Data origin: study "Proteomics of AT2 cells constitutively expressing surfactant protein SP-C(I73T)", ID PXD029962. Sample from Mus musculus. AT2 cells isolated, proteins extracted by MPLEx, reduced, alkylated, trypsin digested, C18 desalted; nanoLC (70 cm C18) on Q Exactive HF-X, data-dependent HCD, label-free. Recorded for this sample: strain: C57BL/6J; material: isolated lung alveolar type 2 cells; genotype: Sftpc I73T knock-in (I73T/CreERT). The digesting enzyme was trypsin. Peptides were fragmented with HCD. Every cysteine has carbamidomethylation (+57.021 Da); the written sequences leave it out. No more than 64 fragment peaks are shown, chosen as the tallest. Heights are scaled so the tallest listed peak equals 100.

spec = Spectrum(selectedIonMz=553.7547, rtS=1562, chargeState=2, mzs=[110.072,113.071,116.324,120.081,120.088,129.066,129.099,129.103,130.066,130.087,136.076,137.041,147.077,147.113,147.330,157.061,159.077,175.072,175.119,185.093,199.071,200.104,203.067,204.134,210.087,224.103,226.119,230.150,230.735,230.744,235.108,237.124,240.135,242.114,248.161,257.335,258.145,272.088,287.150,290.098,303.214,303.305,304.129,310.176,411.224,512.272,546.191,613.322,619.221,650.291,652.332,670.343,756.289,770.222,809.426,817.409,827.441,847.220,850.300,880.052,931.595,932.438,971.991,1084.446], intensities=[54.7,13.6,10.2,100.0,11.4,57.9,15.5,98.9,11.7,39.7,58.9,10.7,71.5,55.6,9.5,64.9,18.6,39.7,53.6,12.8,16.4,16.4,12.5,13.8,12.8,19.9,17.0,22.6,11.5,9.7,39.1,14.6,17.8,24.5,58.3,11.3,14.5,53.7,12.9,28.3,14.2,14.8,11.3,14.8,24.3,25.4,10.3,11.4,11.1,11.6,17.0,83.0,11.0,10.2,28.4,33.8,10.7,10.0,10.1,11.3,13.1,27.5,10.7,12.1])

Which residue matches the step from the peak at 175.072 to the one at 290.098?
A gap of 115.026 fits aspartate (D), residue mass 115.027.

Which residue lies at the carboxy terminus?
Lysine, symbol K.

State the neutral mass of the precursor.
Computed: 1105.495 Da. Method: (m/z − 1.00728) × 2.

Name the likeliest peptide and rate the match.
SSDFGTTYTK 99%

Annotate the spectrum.
120.081	imm(F)
129.103	y1-H2O
670.343	y6
147.077	a2
157.061	b2-H2O
136.076	imm(Y)
248.161	y2
147.113	y1
272.088	b3-H2O
175.072	b2
130.087	y1-NH3
817.409	y7
290.098	b3
932.438	y8
512.272	y4
411.224	y3
230.150	y2-H2O
159.077	internal GT
652.332	y6-H2O
203.067	internal SD
613.322	y5

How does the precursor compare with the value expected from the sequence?
We calculate m/z 553.7537, so the error is +1.9 ppm.

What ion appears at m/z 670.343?
The signal at m/z 670.343 corresponds to y6, namely the last 6 residues (GTTYTK), charge 1+.

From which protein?
VPS10 domain-containing receptor SorCS2 (Sorcs2, Q9EPR5), residues 184 to 193.